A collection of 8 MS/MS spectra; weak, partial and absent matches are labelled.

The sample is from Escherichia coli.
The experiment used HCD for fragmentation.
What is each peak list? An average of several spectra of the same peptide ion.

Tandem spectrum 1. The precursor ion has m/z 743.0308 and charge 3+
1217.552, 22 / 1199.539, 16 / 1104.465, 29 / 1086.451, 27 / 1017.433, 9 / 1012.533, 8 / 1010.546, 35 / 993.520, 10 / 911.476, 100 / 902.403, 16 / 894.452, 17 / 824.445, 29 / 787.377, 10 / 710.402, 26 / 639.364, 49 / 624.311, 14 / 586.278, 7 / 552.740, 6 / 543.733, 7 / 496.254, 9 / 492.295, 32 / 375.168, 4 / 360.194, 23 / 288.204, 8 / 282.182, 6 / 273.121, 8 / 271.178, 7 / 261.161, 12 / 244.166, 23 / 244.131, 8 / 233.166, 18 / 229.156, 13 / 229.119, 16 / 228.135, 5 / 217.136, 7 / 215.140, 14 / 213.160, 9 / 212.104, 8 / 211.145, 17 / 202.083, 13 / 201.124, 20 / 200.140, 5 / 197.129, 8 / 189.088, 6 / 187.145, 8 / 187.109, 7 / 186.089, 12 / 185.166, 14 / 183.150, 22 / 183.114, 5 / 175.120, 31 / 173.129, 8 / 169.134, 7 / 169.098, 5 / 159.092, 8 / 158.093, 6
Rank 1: STLGHQYDN[+0.9840]SLVSNAFGFLR (0.99)
Explained intensity: 78%; Source protein: Agmatinase (speB, P60651); Species: Escherichia coli
Explained peaks: 175.120 = y1+ | 288.204 = y2+ | 492.295 = y4+ | 639.364 = y5+ | 710.402 = y6+ | 824.445 = y7+ | 911.476 = y8+ | 1010.546 = y9+ | 189.088 = b2+ | 496.254 = b5+ | 624.311 = b6+ | 787.377 = b7+ | 902.403 = b8+ | 1017.433 = b9+ | 1104.465 = b10+ | 552.740 = b10++ | 1217.552 = b11+ | 158.093 = y1-NH3+ | 271.178 = y2-NH3+ | 894.452 = y8-NH3+ | 993.520 = y9-NH3+ | 1086.451 = b10-H2O+ | 543.733 = b10-H2O++ | 1199.539 = b11-H2O+ | 169.098 = VS-H2O internal | 173.129 = SL-CO internal | 183.114 = SL-H2O internal | 185.166 = LV-CO internal | 186.089 = NA internal | 187.109 = VS internal | 187.145 = TL-CO internal | 197.129 = TL-H2O internal | 201.124 = SL internal | 202.083 = SN internal | 213.160 = LV internal | 215.140 = TL internal | 233.166 = FL-CO internal | 261.161 = FL internal | 273.121 = SNA internal

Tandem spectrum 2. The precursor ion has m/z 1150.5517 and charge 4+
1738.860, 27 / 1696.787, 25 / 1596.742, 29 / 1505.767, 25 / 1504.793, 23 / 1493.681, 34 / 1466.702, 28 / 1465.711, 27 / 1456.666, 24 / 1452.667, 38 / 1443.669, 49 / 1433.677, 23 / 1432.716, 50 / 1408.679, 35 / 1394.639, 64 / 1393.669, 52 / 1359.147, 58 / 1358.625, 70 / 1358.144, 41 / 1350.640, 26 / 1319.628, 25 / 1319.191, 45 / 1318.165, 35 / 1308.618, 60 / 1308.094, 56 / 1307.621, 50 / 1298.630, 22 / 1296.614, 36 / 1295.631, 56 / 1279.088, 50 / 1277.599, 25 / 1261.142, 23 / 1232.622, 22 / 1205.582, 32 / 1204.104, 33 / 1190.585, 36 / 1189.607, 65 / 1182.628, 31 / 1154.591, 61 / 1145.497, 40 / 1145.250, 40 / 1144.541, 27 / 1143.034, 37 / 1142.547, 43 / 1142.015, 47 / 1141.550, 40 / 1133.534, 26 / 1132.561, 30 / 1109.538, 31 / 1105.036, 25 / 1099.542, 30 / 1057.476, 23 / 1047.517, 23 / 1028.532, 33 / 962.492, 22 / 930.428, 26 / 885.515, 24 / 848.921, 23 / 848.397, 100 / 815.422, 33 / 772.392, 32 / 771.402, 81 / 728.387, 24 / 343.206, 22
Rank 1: TIDRIESFFGELGFTVATGPEIEDDYHN[+0.9840]FDALNIPGHHPAR (0.65) / TIDRIESFFGELGFTVATGPEIEDDYHNFDALN[+0.9840]IPGHHPAR (0.20)
The site of the modification is ambiguous.
Source protein: Phenylalanine--tRNA ligase alpha subunit (pheS, P08312); Species: Escherichia coli
Explained peaks under the best match: 343.206 = y3+ | 771.402 = y7+ | 1182.628 = y11+ | 1696.787 = y15+ | 848.921 = y15++ | 930.428 = y16++ | 1308.094 = y23++ | 1358.625 = y24++ | 1443.669 = y26++ | 1145.250 = y31+++ | 728.387 = b6+ | 815.422 = b7+ | 962.492 = b8+ | 1109.538 = b9+ | 1295.631 = b11+ | 1408.679 = b12+ | 1465.711 = b13+ | 1277.599 = b11-H2O+ | 848.397 = b15-H2O++ | 1296.614 = b11+ isotope | 1359.147 = y24++ isotope | 1466.702 = b13+ isotope

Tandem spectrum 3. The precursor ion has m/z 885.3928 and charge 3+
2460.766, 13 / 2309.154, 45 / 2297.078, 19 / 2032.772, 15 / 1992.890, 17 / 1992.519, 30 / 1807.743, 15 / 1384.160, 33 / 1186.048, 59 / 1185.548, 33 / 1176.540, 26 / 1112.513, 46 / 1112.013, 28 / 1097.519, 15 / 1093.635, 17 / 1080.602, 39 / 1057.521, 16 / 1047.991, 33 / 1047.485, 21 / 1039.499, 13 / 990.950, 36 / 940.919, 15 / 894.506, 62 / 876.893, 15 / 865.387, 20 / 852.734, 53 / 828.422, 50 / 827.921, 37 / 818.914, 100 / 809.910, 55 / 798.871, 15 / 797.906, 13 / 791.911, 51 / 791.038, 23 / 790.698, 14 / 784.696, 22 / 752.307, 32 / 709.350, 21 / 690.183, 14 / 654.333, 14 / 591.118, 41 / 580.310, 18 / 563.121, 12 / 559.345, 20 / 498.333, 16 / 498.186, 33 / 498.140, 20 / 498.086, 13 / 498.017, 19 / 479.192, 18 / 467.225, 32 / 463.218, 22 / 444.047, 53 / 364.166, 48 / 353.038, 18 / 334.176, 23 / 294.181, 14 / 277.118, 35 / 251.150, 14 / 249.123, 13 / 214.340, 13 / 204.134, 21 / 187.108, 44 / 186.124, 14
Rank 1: SVFELTQQH[+79.9663]HHDHLIC[+57.0215]LDC[+57.0215]GK (0.90)
Explained intensity: 18%; Source protein: Ferric uptake regulation protein (fur, P0A9A9); Species: Escherichia coli
Explained peaks: 204.134 = y2+ | 364.166 = y3+ | 479.192 = y4+ | 752.307 = y6+ | 865.387 = y7+ | 187.108 = b2+ | 334.176 = b3+ | 463.218 = b4+ | 186.124 = y2-H2O+ | 1097.519 = y9-H2O+ | 852.734 = parent-H3PO4+++

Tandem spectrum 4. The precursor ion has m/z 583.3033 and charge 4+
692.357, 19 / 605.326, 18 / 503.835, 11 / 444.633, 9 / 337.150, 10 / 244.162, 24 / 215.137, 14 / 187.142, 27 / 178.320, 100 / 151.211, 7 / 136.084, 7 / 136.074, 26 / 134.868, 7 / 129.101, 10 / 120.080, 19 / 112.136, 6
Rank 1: TLLNDKGYQEVITYSFVDPK (0.60) / another sequence or form (0.40)
Explained peaks: 244.162 = y2+ | 605.326 = y5+ | 692.357 = y6+ | 215.137 = b2+ | 129.101 = y1-H2O+ | 187.142 = a2+ | 120.080 = immonium F | 136.074 = immonium Y

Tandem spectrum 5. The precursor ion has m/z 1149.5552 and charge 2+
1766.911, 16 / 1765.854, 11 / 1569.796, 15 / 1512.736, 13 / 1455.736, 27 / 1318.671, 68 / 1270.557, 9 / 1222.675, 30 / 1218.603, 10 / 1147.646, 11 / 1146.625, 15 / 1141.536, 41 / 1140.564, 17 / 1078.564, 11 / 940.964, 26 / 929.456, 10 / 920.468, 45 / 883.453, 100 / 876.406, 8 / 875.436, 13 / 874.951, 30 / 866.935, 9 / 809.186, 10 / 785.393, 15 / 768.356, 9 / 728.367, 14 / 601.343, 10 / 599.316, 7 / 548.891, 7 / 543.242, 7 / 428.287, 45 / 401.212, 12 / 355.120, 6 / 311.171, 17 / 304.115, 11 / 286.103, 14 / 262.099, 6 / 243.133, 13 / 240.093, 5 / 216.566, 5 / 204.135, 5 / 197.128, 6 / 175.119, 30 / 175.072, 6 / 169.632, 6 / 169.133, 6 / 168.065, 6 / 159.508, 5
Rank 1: SSELDPVN[+0.9840]HGDLITSMGQLQR (0.99)
Explained intensity: 38%; Source protein: Chemotaxis protein CheA (cheA, P07363); Species: Escherichia coli
Explained peaks: 175.119 = y1+ | 601.343 = y5+ | 920.468 = y8+ | 1146.625 = y10+ | 1318.671 = y12+ | 1455.736 = y13+ | 1766.911 = y16+ | 175.072 = b2+ | 304.115 = b3+ | 874.951 = y16-H2O++ | 875.436 = y16-NH3++ | 286.103 = b3-H2O+ | 1140.564 = parent-H2O++ | 1147.646 = y10+ isotope

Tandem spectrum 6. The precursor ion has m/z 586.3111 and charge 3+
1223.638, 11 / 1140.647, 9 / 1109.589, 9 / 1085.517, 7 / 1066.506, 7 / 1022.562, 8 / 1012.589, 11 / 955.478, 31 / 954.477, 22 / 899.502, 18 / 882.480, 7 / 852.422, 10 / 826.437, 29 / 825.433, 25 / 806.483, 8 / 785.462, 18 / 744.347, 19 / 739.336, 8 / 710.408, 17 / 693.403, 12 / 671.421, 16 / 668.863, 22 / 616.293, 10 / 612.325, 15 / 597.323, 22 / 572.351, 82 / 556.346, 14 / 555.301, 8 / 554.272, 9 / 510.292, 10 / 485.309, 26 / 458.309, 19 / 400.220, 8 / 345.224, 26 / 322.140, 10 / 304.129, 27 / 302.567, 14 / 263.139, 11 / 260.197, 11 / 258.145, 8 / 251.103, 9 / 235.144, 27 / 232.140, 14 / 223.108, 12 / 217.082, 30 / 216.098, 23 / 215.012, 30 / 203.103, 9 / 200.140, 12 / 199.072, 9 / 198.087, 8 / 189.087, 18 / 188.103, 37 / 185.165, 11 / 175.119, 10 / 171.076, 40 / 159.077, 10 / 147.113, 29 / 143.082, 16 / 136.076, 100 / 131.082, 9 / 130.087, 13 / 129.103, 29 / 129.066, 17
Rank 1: TDGDKVQIN[+0.9840]NVNILGR (0.90)
Explained intensity: 24%
Explained peaks: 175.119 = y1+ | 232.140 = y2+ | 345.224 = y3+ | 458.309 = y4+ | 572.351 = y5+ | 671.421 = y6+ | 785.462 = y7+ | 217.082 = b2+ | 616.293 = b6+ | 744.347 = b7+ | 199.072 = b2-H2O+ | 189.087 = a2+ | 400.220 = GDKV internal
Further peaks fit a co-eluting peptide: ASYVLNSSELHAPLQK, 3+, precursor 586.31. Ions: 147.113 = y1+ | 159.077 = b2+ | 322.140 = b3+ | 485.309 = y4+ | 556.346 = y5+ | 693.403 = y6+ | 806.483 = y7+ | 1022.562 = y9+ | 1109.589 = y10+ | 1223.638 = y11+

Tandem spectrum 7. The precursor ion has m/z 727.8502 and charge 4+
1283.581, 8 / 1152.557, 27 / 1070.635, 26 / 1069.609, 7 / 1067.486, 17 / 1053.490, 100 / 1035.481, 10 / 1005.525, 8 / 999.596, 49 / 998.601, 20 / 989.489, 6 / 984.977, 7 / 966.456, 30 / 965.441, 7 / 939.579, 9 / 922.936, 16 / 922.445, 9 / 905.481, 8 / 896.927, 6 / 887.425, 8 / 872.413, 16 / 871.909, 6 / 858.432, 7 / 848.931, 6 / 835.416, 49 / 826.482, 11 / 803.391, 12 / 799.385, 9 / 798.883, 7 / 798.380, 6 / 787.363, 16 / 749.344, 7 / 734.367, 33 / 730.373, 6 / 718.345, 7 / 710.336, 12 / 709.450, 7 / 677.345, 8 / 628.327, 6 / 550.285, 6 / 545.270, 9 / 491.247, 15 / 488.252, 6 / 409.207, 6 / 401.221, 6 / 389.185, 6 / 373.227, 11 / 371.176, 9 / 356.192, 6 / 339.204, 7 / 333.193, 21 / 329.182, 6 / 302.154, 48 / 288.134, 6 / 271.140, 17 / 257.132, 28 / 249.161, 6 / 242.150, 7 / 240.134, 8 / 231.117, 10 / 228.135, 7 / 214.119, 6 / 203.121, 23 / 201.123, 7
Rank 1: TEKEAIDAGTTWWEGDLFQGKPDWK (0.70) / TEKEAIN[+0.9840]AGTTWWEGDLFQGKPDWK (0.10) / another sequence or form (0.20)
Explained peaks under the best match: 333.193 = y2+ | 545.270 = y4+ | 730.373 = y6+ | 1005.525 = y8+ | 710.336 = y12++ | 803.391 = y13++ | 488.252 = b4+ | 787.363 = b7+ | 858.432 = b8+ | 887.425 = y14-H2O++ | 271.140 = b5-H2O++ | 550.285 = b11-H2O++

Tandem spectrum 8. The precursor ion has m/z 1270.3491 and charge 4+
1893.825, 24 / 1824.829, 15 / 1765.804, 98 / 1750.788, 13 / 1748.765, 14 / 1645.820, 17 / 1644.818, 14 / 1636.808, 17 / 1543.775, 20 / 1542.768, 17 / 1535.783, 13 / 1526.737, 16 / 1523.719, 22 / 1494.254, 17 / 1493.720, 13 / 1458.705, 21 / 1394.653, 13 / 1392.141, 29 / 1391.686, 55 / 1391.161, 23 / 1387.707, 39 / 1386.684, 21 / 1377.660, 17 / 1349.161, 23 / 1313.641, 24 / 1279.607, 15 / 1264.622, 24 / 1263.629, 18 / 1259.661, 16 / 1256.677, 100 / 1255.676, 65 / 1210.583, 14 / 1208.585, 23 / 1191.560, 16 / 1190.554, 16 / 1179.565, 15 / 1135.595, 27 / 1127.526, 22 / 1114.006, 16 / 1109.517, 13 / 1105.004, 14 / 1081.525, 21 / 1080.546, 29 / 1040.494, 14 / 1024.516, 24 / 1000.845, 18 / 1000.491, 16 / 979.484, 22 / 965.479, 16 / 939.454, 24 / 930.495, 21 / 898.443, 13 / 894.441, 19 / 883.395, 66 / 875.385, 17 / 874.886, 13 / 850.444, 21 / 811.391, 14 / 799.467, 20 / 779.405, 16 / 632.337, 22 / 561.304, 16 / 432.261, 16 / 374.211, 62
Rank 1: TTHQETLQTSPDAILN[+0.9840]C[+57.0215]MTTIIIN[+0.9840]PELFGAPDC[+57.0215]NAQTEAFAEWVK (0.90)
Explained intensity: 39%; Source protein: Hydroxycarboxylate dehydrogenase B (hcxB, P30178); Species: Escherichia coli
Explained peaks: 432.261 = y3+ | 561.304 = y4+ | 632.337 = y5+ | 779.405 = y6+ | 850.444 = y7+ | 979.484 = y8+ | 1080.546 = y9+ | 1208.585 = y10+ | 1279.607 = y11+ | 1765.804 = y15+ | 883.395 = y15++ | 1893.825 = y17+ | 1190.554 = y21++ | 811.391 = b7+ | 939.454 = b8+ | 1040.494 = b9+ | 1127.526 = b10+ | 1523.719 = b14+ | 1636.808 = b15+ | 1179.565 = b21++ | 1191.560 = y10-NH3+ | 1748.765 = y15-NH3+ | 874.886 = y15-NH3++ | 1109.517 = b10-H2O+ | 1114.006 = b20-H2O++ | 875.385 = y15-NH3++ isotope